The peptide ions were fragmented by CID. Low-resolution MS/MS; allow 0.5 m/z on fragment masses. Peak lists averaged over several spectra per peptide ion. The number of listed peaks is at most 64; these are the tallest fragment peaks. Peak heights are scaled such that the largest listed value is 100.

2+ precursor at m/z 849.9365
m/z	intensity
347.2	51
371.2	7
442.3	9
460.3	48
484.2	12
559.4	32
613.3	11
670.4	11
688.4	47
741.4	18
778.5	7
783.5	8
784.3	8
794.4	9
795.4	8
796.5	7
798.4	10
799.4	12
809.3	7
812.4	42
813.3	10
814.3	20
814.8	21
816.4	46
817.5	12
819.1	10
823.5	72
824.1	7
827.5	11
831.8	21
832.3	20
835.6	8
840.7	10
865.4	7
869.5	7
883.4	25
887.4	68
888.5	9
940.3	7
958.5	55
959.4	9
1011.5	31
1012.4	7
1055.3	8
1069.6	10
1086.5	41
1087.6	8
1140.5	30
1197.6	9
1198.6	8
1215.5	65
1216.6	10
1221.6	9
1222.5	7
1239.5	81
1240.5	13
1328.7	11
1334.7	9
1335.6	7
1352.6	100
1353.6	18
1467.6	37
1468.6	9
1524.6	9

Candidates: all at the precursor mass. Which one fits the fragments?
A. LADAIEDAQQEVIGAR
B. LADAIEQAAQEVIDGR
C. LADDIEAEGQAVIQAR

Answer: B
How many b and y ions does each candidate match? 9 for A, 22 for B and 1 for C.

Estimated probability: 99%
Labelled peaks:
1352.6,b13
1239.5,b12
887.4,y8
1215.5,y11
958.5,y9
347.2,y3
460.3,y4
688.4,y6
816.4,y7
812.4,b8
1086.5,y10
1467.6,b14
559.4,y5
1011.5,b10
1140.5,b11
883.4,b9
741.4,b7
1353.6,b13 M+1
1240.5,b12 M+1
799.4,y7-17
484.2,b5
817.5,y7 M+1
670.4,y6-18
613.3,b6
1328.7,y12
798.4,y7-18
1069.6,y10-17
1216.6,y11 M+1
813.3,b8 M+1
1468.6,b14 M+1
1197.6,y11-18
1221.6,b12-18
1524.6,b15
794.4,b8-18
442.3,y4-18
1334.7,b13-18
959.4,y9 M+1
888.5,y8 M+1
1087.6,y10 M+1
869.5,y8-18
865.4,b9-18
1012.4,b10 M+1
371.2,b4